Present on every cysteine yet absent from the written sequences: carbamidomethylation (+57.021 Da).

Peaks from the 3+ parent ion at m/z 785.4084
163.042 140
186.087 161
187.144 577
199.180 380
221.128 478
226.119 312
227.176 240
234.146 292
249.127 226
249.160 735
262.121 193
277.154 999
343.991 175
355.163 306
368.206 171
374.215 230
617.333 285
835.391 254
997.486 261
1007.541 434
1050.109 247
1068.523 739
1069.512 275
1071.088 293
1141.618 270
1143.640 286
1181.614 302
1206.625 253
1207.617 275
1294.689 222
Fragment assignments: 234.146 [y2] | 997.486 [y8] | 1068.523 [y9] | 1181.614 [y10] | 1294.689 [y11] | 277.154 [b2] | 249.160 [a2]
Proposed sequence: YLLIANNEELIAYDLKEDSK
Match confidence: 0.90
Lower-ranked matches: nothing close
PTMs: none | Formula: C106H168N24O36 | Backbone bonds with an ion: 6 of 19 | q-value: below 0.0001 | From protein: U3 small nucleolar RNA-associated protein 9 (UTP9, P38882) | Location: 228-247 | Taxon: Saccharomyces cerevisiae | Stretches of unproven order: Y1-L2, L3-E9, Y13-D18, S19-K20

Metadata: The sample derives from Saccharomyces cerevisiae. Sample details: method: Orbitrap Fusion Lumos, C-terminal FLAG tag dataset. Digest: trypsin.